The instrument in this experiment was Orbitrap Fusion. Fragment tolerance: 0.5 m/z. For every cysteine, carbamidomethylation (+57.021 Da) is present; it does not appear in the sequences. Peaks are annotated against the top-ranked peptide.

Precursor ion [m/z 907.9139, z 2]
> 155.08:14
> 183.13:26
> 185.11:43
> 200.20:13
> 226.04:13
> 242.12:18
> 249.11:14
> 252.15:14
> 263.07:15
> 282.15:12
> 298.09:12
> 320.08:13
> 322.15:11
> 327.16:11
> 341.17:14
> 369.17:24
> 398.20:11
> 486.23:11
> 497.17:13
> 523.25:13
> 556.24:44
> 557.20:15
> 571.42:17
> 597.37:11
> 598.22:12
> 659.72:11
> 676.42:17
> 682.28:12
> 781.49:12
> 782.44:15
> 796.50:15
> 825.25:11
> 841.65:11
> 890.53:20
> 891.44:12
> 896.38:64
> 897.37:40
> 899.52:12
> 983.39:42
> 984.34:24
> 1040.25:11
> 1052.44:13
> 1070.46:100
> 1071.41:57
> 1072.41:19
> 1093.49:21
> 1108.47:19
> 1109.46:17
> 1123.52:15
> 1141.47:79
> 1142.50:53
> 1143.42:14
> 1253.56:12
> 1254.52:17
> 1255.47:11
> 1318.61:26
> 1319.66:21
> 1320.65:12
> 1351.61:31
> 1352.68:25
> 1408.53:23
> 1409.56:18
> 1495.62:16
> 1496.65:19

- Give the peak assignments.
  185.11 y1+ +R[Label:13C(6)15N(4)]
322.15 y2+ +H
556.24 y4+ +SF
896.38 y7+ +PQD
983.39 y8+ +S
1070.46 y9+ +S
1141.47 y10+ +A
571.42 y10++
1254.52 y11+ +I
1351.61 y12+ +P
676.42 y12++
1408.53 y13+ +G
1495.62 y14+ +S
320.08 b3+ +GMM
1052.44 y9-H2O+
557.20 y4+ isotope
897.37 y7+ isotope
984.34 y8+ isotope
1071.41 y9+ isotope
1142.50 y10+ isotope
1255.47 y11+ isotope
1352.68 y12+ isotope
1409.56 y13+ isotope

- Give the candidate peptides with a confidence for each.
  GMMSGPIASSPQDSFHR[Label:13C(6)15N(4)]
Posterior probability: 0.99

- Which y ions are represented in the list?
  y1, y2, y4, y7, y8, y9, y10, y11, y12, y13 and y14.

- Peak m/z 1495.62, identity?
  The ion observed at m/z 1495.62 is y14+. It represents the last 14 residues (SGPIASSPQDSFHR), charge 1+.